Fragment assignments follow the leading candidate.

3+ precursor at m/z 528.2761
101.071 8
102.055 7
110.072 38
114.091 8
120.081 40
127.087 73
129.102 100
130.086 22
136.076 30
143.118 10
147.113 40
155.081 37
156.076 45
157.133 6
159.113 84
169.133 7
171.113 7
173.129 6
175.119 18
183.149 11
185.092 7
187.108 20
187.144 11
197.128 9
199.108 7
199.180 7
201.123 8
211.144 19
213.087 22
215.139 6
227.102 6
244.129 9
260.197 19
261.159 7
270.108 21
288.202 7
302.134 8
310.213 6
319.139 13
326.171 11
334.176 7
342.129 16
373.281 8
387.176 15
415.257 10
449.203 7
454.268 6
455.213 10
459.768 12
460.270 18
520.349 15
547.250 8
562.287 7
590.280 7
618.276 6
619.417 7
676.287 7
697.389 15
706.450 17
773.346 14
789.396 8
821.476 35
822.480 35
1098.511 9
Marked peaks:
mz,ion
102.055,E immonium
110.072,H immonium
136.076,Y immonium
156.076,y1
159.113,a2
187.108,b2
244.129,b3
319.139,y2
326.171,internal PDI
342.129,internal PED
387.176,y6(2+)
454.268,b9(2+)
455.213,internal DIPE
547.250,y4
618.276,internal PEDLY
676.287,y5
697.389,b7
773.346,y6
1098.511,y9
Putative IDs:
1) SVGLKPDIPEDLYH	0.99
Modified residues: none
Molecular formula: C72H111N17O23
Calculated monoisotopic mass: 1581.8039 Da
Precursor error: +1.6 ppm
Protein match: Small ribosomal subunit protein uS15 (RpS13, Q03334)
Taxon: Drosophila melanogaster
Observed mass: 1581.806 Da
Peptide ends: one end was not made by the enzyme
Order not fixed by the main ion series: S1-V2, L4-K5, P6-D7, D11-L12

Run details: Sample: Drosophila melanogaster. The sample was digested using trypsin. These are HCD spectra acquired on Q Exactive.